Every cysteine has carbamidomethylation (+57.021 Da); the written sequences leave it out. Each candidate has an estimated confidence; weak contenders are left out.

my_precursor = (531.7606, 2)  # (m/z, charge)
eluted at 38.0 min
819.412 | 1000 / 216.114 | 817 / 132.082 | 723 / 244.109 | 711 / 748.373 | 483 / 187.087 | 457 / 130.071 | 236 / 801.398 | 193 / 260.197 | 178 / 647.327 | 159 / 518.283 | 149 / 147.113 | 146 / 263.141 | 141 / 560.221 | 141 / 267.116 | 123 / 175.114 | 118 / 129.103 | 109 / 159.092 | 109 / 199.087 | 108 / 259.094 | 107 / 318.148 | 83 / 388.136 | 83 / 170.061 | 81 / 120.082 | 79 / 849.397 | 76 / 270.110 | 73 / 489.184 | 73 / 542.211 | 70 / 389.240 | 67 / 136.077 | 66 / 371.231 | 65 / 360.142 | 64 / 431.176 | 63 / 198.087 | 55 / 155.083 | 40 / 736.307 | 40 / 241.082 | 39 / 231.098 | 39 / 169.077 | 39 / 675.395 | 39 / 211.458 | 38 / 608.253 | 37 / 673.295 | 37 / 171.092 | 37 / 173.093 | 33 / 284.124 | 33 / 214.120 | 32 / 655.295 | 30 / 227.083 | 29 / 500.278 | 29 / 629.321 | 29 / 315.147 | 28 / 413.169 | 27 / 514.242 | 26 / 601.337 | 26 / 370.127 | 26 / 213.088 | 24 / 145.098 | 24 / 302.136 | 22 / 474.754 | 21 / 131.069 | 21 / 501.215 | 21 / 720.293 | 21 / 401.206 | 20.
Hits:
#1 GWATEEELK, probability 0.99
Mods: none
Theoretical neutral mass: 1061.5029 Da
Mass error: +3.5 ppm
Explained intensity: 61%
Backbone bonds with an ion: 7 of 8
Source protein: Pyruvate dehydrogenase E1 component subunit alpha (pdhA, Q57D10)
Position in protein: 304-312
Neutral mass: 1061.507 Da
Order not fixed by the main ion series: G1-W2
Ion assignments: 129.103 is y1-H2O | 145.098 is int AT-CO | 147.113 is y1 | 155.083 is int AT-H2O | 159.092 is W immonium | 173.093 is int AT | 213.088 is int TE-H2O | 216.114 is a2 | 231.098 is int TE | 241.082 is int EE-H2O | 244.109 is b2 | 259.094 is int EE | 260.197 is y2 | 284.124 is int ATE-H2O | 302.136 is int ATE | 315.147 is b3 | 360.142 is int TEE | 370.127 is int EEE-H2O | 371.231 is y3-H2O | 388.136 is int EEE | 389.240 is y3 | 401.206 is y7-H2O++ | 431.176 is int ATEE | 489.184 is int TEEE | 518.283 is y4 | 629.321 is y5-H2O | 647.327 is y5 | 748.373 is y6 | 801.398 is y7-H2O | 819.412 is y7

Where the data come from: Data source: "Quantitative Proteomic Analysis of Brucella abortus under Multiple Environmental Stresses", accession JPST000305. The sample was obtained from Brucella abortus. Conditions of this sample: strain: 104-M; material: cells. Proteins were digested with trypsin. Instrument for these spectra: Q Exactive.